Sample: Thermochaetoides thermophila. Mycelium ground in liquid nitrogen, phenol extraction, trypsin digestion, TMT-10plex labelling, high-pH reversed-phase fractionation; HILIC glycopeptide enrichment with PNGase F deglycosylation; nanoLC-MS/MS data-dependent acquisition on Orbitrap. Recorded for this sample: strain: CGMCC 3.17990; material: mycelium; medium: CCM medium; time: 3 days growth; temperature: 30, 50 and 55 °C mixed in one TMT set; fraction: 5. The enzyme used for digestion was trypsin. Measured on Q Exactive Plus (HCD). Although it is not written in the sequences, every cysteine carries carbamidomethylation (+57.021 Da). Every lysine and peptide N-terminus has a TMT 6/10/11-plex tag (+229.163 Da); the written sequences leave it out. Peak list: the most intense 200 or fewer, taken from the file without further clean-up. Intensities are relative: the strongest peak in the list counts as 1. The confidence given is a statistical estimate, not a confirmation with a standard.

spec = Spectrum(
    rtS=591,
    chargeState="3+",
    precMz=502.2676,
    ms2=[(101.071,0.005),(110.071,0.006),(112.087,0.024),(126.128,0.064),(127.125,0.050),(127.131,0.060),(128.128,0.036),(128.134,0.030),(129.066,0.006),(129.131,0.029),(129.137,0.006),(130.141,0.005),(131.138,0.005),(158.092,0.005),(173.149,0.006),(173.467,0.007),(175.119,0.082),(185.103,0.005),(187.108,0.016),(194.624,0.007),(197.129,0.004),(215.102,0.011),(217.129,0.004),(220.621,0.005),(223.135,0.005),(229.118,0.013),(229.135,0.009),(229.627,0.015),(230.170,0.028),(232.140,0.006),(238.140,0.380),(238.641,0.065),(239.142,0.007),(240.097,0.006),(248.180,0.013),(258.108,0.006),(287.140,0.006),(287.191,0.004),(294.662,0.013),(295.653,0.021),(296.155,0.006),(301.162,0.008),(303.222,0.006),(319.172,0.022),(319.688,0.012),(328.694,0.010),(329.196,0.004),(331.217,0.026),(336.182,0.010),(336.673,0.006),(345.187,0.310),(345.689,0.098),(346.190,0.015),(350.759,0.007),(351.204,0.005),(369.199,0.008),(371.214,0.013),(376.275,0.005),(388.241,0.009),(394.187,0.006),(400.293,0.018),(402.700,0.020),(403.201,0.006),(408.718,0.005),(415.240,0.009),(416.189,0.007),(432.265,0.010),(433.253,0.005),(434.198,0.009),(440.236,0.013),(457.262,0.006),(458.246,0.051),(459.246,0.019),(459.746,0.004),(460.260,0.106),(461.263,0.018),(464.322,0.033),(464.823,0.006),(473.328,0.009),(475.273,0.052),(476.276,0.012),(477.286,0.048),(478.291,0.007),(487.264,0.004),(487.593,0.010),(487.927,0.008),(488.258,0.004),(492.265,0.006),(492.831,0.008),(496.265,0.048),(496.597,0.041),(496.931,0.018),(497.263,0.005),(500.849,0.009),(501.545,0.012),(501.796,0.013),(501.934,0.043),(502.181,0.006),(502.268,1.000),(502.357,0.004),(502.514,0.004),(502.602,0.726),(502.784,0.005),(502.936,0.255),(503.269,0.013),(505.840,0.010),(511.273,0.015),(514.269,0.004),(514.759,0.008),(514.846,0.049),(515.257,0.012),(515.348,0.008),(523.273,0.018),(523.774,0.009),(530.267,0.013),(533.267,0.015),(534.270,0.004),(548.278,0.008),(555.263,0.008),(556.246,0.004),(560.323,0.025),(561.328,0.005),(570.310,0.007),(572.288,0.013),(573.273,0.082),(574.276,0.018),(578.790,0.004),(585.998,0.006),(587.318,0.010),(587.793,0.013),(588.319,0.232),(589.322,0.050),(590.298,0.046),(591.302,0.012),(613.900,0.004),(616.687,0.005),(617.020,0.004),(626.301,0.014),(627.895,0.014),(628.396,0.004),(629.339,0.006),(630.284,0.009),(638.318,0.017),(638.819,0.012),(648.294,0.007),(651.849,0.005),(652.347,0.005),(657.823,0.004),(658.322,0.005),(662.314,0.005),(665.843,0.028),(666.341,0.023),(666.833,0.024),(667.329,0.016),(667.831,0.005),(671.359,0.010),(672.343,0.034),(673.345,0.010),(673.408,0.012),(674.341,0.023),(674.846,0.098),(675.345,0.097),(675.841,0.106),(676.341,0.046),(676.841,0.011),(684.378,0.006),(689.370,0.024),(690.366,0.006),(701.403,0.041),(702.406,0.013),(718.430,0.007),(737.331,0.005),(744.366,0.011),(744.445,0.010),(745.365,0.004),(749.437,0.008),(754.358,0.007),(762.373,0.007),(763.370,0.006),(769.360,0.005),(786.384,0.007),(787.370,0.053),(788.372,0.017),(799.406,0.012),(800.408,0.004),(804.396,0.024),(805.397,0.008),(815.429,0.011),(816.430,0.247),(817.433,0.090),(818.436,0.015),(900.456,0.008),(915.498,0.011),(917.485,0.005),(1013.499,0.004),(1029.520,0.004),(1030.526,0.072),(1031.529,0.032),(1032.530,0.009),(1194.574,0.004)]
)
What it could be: {"TEQIDVDSGRR": "98%"}
Molecular formula: C58[13C]4H106N19[15N]O23
Monoisotopic mass: 1503.7844 Da
Precursor mass error: -2.3 ppm
Matched intensity: 81%
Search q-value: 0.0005
From protein: Amino acid permease/ SLC12A domain-containing protein (CTHT_0001790, G0RZ58)
Protein positions: 537-547
Taxon: Chaetomium thermophilum
Order not shown by the fragments: G9-R10
Ion assignments: precursor^3 at 502.27, precursor^3+i at 502.60, y_4^2 at 238.14, y_6^2 at 345.19, precursor^3+2i at 502.94, b_5 at 816.43, b_3 at 588.32, b_2 at 460.26, y_6^2+i at 345.69, b_5+i at 817.43, y_5-NH3 at 573.27, y_1 at 175.12, b_7 at 1030.53, y_4^2+i at 238.64, tag reporter at 126.13, tag reporter at 127.13, y_7-NH3 at 787.37, y_4 at 475.27, y_4-NH3 at 458.25, b_3+i at 589.32, tag reporter at 127.13, precursor-H2O^3 at 496.27, y_5 at 590.30, precursor-H2O^3+i at 496.60, b_4 at 701.40, tag reporter at 128.13, y_6-NH3 at 672.34, b_7+i at 1031.53, tag reporter at 128.13, tag reporter at 129.13, cleaved tag at 230.17, b_10^2 at 665.84, b_1 at 331.22, a_3 at 560.32, y_6 at 689.37, y_7 at 804.40, R-NH3 immonium at 112.09, b_10^2+i at 666.34, y_5^2 at 295.65, y_7^2 at 402.70, y_4-NH3+i at 459.25, y_5-NH3+i at 574.28, precursor-H2O^3+2i at 496.93, y_9^2 at 523.27, b_2+i at 461.26, y_7-NH3+i at 788.37, DV-CO internal at 187.11, y_4-NH3^2 at 229.63, b_5+2i at 818.44, y_6^2+2i at 346.19, ID internal at 229.12, y_10^2 at 587.79, precursor^3+3i at 503.27, y_5-H2O at 572.29, y_3-NH3 at 371.21, b_4+i at 702.41, b_5-NH3 at 799.41, a_4 at 673.41, y_4+i at 476.28, y_5+i at 591.30, b_6 at 915.50, DV internal at 215.10, a_2 at 432.27, y_6-H2O at 671.36, y_6-NH3+i at 673.35, y_6-H2O^2 at 336.18, b_7+2i at 1032.53, y_4-H2O^2 at 229.14, y_9^2+i at 523.77, y_3 at 388.24, SGR internal at 301.16, y_8-NH3 at 900.46, y_9-NH3^2 at 514.76, y_7+i at 805.40, y_3^2 at 194.62, y_7-H2O at 786.38, y_4^2+2i at 239.14, b_3-H2O at 570.31, DSGR internal at 416.19, y_4-H2O at 457.26, b_4-NH3 at 684.38, y_7^2+i at 403.20, EQ internal at 258.11, y_5-NH3^2 at 287.14, tag reporter at 129.14, a_1 at 303.22, EQ-H2O internal at 240.10, y_5^2+i at 296.16, y_6-NH3^2 at 336.67, y_7-NH3^2 at 394.19, a_3+i at 561.33, precursor-H2O^3+3i at 497.26, tag reporter at 131.14, y_8 at 917.49, y_1-NH3 at 158.09, Q immonium at 101.07, tag reporter at 130.14, b_7-NH3 at 1013.50, y_10-H2O^2 at 578.79, y_9-H2O^2 at 514.27, b_5-NH3+i at 800.41
Apparently also in the isolation window: KIVQTPEQDAAHGR (4+, m/z 502.79): y_2 at 232.14, y_3 at 369.20, y_4 at 440.24, y_5 at 511.27, y_6 at 626.30, y_7 at 754.36